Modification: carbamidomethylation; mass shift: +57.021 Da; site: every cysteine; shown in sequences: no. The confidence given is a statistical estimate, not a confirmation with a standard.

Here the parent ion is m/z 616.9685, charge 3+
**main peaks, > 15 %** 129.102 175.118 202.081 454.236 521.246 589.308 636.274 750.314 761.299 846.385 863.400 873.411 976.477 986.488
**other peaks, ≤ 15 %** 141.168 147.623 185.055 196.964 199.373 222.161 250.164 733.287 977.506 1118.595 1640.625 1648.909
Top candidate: SNEDKWLLLNDCSVR
P(correct): 99%
Mods: only the fixed ones
Theoretical neutral mass: 1847.8836 Da
Mass error: +0.0 ppm
Matched intensity: 59%
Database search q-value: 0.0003
Precursor neutral mass: 1847.884 Da
Order taken from the database: S1-N2, E3-L7, C12-V14
Matched peaks:
175.118	y1
521.246	y4
636.274	y5
750.314	y6
863.400	y7
976.477	y8
202.081	b2
873.411	b7
986.488	b8
733.287	y6-NH3
185.055	b2-NH3

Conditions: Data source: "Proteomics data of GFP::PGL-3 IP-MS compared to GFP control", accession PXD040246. The sample derives from Caenorhabditis elegans. Conditions of this sample: material: embryos; treatment: heat stress (26 °C); extract: GFP-Trap immunoprecipitation. The protease used was trypsin. Instrument: Orbitrap Exploris 480, HCD.